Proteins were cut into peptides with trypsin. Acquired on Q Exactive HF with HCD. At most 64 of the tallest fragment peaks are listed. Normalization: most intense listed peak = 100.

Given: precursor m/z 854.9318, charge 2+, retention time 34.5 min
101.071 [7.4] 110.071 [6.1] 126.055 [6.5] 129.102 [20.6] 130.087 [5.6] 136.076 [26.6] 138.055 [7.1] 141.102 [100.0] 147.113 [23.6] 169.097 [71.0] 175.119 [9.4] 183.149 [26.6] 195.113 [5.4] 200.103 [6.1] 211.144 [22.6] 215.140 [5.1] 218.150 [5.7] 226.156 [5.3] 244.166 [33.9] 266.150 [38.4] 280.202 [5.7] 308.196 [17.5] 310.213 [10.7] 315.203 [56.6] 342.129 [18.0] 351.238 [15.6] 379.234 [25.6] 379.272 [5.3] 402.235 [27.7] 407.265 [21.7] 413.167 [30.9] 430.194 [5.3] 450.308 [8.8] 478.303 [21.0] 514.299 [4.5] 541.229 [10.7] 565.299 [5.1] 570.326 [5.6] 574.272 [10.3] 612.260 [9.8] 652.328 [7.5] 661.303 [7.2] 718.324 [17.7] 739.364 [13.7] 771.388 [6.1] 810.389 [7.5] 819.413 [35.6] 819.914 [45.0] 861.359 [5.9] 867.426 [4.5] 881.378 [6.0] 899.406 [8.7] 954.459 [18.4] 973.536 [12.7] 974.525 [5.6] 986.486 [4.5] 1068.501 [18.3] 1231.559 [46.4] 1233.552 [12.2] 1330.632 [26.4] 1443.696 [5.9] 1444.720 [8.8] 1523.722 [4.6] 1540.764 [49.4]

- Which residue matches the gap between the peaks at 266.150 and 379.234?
  Difference 113.084, in line with leucine or isoleucine (L/I) (residue mass 113.084).

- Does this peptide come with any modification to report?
  None to report.

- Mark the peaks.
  {"y1": 147.11, "y2": 218.15, "y3": 315.20, "y4": 402.24, "y5": 565.30, "y6": 652.33, "y7": 739.36, "y8": 867.43, "y9": 954.46, "y10": 1068.50, "y11": 1231.56, "y12": 1330.63, "y14": 1540.76, "y15++": 819.41, "b2": 169.10, "b3": 266.15, "b4": 379.23, "b5": 478.30, "y1-H2O": 129.10, "y1-NH3": 130.09, "a2": 141.10, "a4": 351.24, "a5": 450.31, "int. PI-CO": 183.15, "int. PP": 195.11, "int. PI": 211.14, "int. PPI": 308.20, "int. PIV": 310.21, "int. PPIV": 407.27, "int. PPIVY": 570.33, "Q immonium": 101.07, "Y immonium": 136.08, "y15++ 13C": 819.91}

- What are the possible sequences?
  APPIVYNSQSSYSPAK (firm)